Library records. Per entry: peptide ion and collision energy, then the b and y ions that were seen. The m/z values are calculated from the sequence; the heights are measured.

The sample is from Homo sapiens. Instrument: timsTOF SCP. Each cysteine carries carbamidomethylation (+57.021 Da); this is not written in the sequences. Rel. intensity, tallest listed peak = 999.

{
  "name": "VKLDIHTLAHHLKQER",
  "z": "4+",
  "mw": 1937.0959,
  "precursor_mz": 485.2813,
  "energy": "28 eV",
  "x": [1369.745,1232.686,1018.554,991.594,947.517,855.974,810.458,799.432,741.918,685.376,673.399,633.359,616.847,566.323,564.830,560.315,509.781,474.262,456.282,432.220,405.733,304.162],
  "intensity": [162,66,353,66,455,485,566,764,448,683,999,330,705,698,455,389,529,543,389,389,845,426],
  "ann": ["y11","y10","y8","b9","y7","y14++","y6","y13++","y12++","y11++","y5","b11++","y10++","y9++","b10++","y4","y8++","y7++","b4","y3","y6++","y2"]
}

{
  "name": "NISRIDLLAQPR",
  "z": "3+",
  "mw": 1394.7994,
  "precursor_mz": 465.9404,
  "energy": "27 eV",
  "x": [925.547,812.462,699.378,697.436,641.385,584.844,584.352,471.267,400.230,272.172],
  "intensity": [168,408,416,200,384,727,424,999,424,623],
  "ann": ["y8","y7","b6","y6","y11++","y10++","y5","y4","y3","y2"]
}

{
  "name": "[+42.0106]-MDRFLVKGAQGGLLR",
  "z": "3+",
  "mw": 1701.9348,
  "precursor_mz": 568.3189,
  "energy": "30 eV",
  "x": [998.611,932.502,899.542,804.407,771.447,714.426,705.339,643.389,594.813,592.255,515.330,499.809,495.266,466.755,458.309,450.275,445.186,401.287],
  "intensity": [438,438,77,999,338,507,745,430,584,323,515,77,400,569,469,469,715,230],
  "ann": ["y10","b7","y9","b6","y8","y7","b5","y6","b10++","b4","y5","y10++","b8++","b7++","y4","y9++","b3","y3"]
}

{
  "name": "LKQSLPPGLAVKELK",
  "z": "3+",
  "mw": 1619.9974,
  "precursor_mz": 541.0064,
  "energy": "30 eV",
  "x": [1051.651,1005.609,954.598,934.572,857.545,821.488,800.524,764.466,754.464,690.417,687.440,667.414,616.403,582.871,570.361,526.329,517.334,503.308,477.803,457.277,429.276,411.248,400.766,389.239,370.245,344.224,334.211,260.197,242.186],
  "intensity": [541,206,351,137,198,381,290,183,145,534,374,343,625,701,404,999,694,541,755,450,374,984,412,503,587,648,76,572,175],
  "ann": ["y10","b10","y9","b9","y8","b8","y7","b7","y14++","y13++","y6","b6","y5","y11++","b5","y10++","y4","b10++","y9++","b4","y8++","b8++","y7++","y3","b3","y6++","b6++","y2","b2"]
}

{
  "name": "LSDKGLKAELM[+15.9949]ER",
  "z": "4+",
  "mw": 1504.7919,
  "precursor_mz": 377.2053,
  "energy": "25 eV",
  "x": [764.361,693.324,653.345,564.281,531.784,501.267,451.197,446.731,304.162],
  "intensity": [999,198,858,735,801,895,434,594,273],
  "ann": ["y6","y5","y11++","y4","y9++","b5","y3","y7++","y2"]
}

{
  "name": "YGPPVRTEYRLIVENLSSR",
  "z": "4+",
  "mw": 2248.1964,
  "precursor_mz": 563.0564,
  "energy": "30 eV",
  "x": [994.534,917.505,894.476,837.454,804.421,772.933,705.353,675.380,670.367,610.315,576.310,462.267,402.714,349.183,288.659,262.151],
  "intensity": [762,703,601,288,576,813,406,457,347,762,262,415,669,550,601,999],
  "ann": ["b17++","y8","b15++","b14++","y7","b13++","y6","y11++","b6","b10++","y5","y4","y7++","y3","y5++","y2"]
}

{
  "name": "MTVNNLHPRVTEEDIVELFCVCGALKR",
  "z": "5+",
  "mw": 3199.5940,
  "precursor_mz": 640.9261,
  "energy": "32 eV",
  "x": [1110.555,963.486,924.967,875.433,818.891,810.393,803.456,761.378,726.379,704.387,696.856,676.844,673.334,612.323,560.250,555.781,544.357,487.335,482.247,454.226,416.298,352.697,332.164,303.214],
  "intensity": [250,80,268,187,321,343,236,513,406,999,214,245,98,500,361,589,277,241,441,103,303,419,165,174],
  "ann": ["y9","y8","b16++","b15++","b14++","b7","y7","b13++","y12++","y6","b12++","y11++","b6","y10++","b5","y9++","y5","y4","y8++","b8++","y3","y6++","b3","y2"]
}

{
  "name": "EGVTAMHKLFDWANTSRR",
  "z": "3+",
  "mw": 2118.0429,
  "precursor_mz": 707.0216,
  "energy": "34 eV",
  "x": [917.462,890.459,866.939,854.419,831.420,765.900,708.342,704.380,697.370,633.323,589.265,576.781,458.225,445.733,387.187,352.694,286.140],
  "intensity": [616,93,448,411,84,999,681,224,504,448,420,654,486,635,738,691,233],
  "ann": ["y15++","y7","y14++","b8","y13++","y12++","b12++","y6","y11++","y10++","b6","y9++","b5","y7++","b4","y6++","b3"]
}